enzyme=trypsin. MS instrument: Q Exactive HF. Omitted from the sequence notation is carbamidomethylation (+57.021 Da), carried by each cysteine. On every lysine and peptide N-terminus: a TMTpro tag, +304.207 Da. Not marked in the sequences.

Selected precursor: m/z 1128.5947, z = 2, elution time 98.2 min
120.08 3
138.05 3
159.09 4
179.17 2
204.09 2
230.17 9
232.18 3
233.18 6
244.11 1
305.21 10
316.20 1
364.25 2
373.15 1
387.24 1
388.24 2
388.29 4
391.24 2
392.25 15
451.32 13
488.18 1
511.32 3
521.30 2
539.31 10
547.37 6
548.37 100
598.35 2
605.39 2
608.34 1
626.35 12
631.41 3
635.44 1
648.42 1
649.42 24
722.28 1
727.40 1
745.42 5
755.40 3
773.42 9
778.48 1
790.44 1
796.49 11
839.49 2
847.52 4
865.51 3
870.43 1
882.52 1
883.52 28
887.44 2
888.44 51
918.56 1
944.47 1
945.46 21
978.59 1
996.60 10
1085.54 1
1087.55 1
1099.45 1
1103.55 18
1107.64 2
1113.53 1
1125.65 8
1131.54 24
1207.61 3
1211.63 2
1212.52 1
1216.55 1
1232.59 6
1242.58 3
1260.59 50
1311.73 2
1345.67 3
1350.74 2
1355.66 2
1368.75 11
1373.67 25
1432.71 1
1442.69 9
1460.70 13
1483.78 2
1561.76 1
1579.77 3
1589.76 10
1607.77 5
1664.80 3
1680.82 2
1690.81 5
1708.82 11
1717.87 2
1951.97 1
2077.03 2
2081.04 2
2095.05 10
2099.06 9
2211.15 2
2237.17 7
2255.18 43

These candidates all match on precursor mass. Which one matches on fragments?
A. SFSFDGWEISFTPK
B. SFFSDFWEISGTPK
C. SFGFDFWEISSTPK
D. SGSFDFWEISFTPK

A fits best.

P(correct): 0.99
Peak assignments: immonium F at 120.08, immonium W at 159.09, internal GW at 244.11, whole tag at 305.21, a1 at 364.25, internal GWE at 373.15, b1 at 392.25, y1 at 451.32, internal DGWE at 488.18, a2 at 511.32, b2-18 at 521.30, b2 at 539.31, y2 at 548.37, a3 at 598.35, b3-18 at 608.34, b3 at 626.35, y3-18 at 631.41, y3 at 649.42, a4 at 745.42, b4-18 at 755.40, b4 at 773.42, y4-18 at 778.48, y4 at 796.49, y5-18 at 865.51, b5-18 at 870.43, y5 at 883.52, b5 at 888.44, b6 at 945.46, y6-18 at 978.59, y6 at 996.60, a7 at 1103.55, y7-18 at 1107.64, b7-18 at 1113.53, y7 at 1125.65, b7 at 1131.54, a8 at 1232.59, b8-18 at 1242.58, b8 at 1260.59, y8 at 1311.73, a9 at 1345.67, y9-18 at 1350.74, b9-18 at 1355.66, y9 at 1368.75, b9 at 1373.67, a10 at 1432.71, b10-18 at 1442.69, b10 at 1460.70, y10 at 1483.78, a11 at 1579.77, b11-18 at 1589.76, b11 at 1607.77, a12 at 1680.82, b12-18 at 1690.81, b12 at 1708.82, y12 at 1717.87